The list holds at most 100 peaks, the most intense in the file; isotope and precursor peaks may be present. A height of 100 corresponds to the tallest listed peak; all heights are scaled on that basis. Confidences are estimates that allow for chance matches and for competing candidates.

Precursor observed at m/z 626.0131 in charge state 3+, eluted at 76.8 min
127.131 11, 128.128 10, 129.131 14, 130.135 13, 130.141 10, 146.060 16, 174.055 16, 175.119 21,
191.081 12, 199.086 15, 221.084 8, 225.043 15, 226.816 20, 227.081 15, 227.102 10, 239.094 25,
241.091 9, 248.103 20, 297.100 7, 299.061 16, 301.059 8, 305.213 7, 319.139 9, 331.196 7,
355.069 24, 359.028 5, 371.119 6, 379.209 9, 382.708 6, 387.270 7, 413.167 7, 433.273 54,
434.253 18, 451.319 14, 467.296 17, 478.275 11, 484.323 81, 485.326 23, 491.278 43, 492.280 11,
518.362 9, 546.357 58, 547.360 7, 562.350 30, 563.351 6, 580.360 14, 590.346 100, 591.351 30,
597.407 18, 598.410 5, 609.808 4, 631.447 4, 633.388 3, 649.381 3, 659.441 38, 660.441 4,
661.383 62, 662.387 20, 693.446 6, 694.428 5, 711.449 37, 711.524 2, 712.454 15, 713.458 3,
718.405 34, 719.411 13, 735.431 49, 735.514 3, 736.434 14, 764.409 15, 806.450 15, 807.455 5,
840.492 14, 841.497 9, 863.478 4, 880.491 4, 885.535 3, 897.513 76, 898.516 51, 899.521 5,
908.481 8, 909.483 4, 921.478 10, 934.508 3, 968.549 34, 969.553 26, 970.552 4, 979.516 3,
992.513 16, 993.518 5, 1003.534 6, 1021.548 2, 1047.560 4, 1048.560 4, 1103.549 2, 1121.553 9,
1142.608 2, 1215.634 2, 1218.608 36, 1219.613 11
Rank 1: (+304.21)-EGVAGW(+3.99)AGENLPLVR
Confidence in the match: strong
Calculated mass: 1875.0175 Da
Explained intensity: 57%
Measured neutral mass: 1875.017 Da
Order taken from the database: L13-V14
Peaks accounted for: reporter ion 127.131 | reporter ion 128.128 | reporter ion 129.131 | reporter ion 130.135 | reporter ion 130.141 | y1 175.119 | internal-GW(+3.99) 248.103 | intact tag 305.213 | internal-AGW(+3.99) 319.139 | y3 387.270 | b1 434.253 | y4-NH3 467.296 | y4 484.323 | y4 iso1 485.326 | b2 491.278 | b2 iso1 492.280 | a3 562.350 | a3 iso1 563.351 | b3 590.346 | b3 iso1 591.351 | y5 597.407 | y5 iso1 598.410 | a4 633.388 | b4 661.383 | b4 iso1 662.387 | y6-NH3 694.428 | y6 711.449 | y6 iso1 712.454 | y6 iso2 713.458 | b5 718.405 | b5 iso1 719.411 | y7 840.492 | y7 iso1 841.497 | y8-NH3 880.491 | y8 897.513 | y8 iso1 898.516 | y8 iso2 899.521 | b6 908.481 | b6 iso1 909.483 | y9 968.549 | y9 iso1 969.553 | y9 iso2 970.552 | b7 979.516

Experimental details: Protease for the digest: trypsin. The peptides were measured on Orbitrap Fusion Lumos.